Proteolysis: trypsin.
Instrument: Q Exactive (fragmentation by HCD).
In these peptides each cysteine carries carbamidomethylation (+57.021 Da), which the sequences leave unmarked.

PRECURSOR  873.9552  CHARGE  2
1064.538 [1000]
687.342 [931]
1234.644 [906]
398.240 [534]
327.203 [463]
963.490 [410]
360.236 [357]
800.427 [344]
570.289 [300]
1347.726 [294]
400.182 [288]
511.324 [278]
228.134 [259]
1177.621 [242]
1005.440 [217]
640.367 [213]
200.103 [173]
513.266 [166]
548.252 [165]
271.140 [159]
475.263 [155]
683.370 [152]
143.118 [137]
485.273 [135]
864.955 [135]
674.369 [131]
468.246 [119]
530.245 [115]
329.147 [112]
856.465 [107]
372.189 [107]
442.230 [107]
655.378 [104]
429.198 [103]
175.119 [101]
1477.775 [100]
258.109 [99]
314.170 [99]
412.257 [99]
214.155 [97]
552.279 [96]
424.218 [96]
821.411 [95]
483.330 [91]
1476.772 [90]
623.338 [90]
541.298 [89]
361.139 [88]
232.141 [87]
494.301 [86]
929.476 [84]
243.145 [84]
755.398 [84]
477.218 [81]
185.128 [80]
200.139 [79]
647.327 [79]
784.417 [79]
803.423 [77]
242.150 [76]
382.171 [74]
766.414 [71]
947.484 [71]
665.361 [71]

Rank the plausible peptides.
1) AAGAELGITYLPDDKGR - 99%

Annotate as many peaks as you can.
175.12,y1
200.10,b3
232.14,y2
243.15,a4
258.11,int GAE
271.14,b4
314.17,int AEL
329.15,int AGAE
360.24,y3
372.19,a5
382.17,b5-H2O
400.18,b5
475.26,y4
485.27,a6
513.27,b6
552.28,b7-H2O
570.29,b7
655.38,a8
665.36,b8-H2O
674.37,y12++
683.37,b8
687.34,y6
766.41,b9-H2O
784.42,b9
800.43,y7
864.96,p-H2O++
929.48,b10-H2O
947.48,b10
963.49,y8
1064.54,y9
1177.62,y10
1234.64,y11
1347.73,y12
1476.77,y13
1477.78,y13 iso1

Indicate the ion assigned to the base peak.
Peak at m/z 1064.538, assigned y9: the last 9 residues (TYLPDDKGR), charge 1+.

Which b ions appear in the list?
b3, b4, b5, b6, b7, b8, b9 and b10.